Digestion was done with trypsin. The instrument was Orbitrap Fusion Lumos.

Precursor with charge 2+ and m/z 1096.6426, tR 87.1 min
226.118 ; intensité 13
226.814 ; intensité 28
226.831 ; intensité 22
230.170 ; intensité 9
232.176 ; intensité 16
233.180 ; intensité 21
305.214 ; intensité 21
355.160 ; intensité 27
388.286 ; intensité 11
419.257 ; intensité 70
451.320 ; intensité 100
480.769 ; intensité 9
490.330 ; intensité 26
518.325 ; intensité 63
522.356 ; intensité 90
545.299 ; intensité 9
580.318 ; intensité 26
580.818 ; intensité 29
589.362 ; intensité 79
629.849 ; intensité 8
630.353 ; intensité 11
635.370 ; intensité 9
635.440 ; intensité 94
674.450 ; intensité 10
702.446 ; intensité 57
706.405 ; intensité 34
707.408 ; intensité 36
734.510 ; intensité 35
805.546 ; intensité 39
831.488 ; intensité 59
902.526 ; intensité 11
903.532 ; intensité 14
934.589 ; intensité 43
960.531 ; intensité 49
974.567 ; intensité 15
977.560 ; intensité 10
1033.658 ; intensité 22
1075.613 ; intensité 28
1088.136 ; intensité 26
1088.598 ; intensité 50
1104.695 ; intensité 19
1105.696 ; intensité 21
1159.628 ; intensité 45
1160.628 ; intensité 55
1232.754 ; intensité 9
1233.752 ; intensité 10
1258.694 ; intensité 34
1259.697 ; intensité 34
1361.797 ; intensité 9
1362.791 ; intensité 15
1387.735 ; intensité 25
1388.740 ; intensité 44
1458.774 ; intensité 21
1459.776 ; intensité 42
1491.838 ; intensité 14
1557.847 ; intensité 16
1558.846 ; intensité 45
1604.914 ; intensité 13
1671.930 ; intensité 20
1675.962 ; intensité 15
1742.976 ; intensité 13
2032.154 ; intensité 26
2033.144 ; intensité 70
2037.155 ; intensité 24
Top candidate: [TMTpro]-NVALEEQAVEAVLAK[TMTpro]
ID confidence: 0.99
Mods: a TMTpro tag on the N-terminus and a TMTpro tag on K15 | Monoisotopic mass: 2191.2709 Da | Share of listed intensity explained: 63% | Measured neutral mass: 2191.271 Da
Peak identities:
mz,ion
451.32,y1
522.36,y2
635.44,y3
734.51,y4
805.55,y5
934.59,y6
1033.66,y7
1104.70,y8
1232.75,y9
1361.80,y10
419.26,b1
518.33,b2
589.36,b3
702.45,b4
831.49,b5
960.53,b6
1088.60,b7
1159.63,b8
1258.69,b9
1387.74,b10
1458.77,b11
1557.85,b12
490.33,a2
674.45,a4
1088.14,p-NH3 2+
305.21,intact tag
1105.70,y8 13C
1160.63,b8 13C
1233.75,y9 13C
1259.70,b9 13C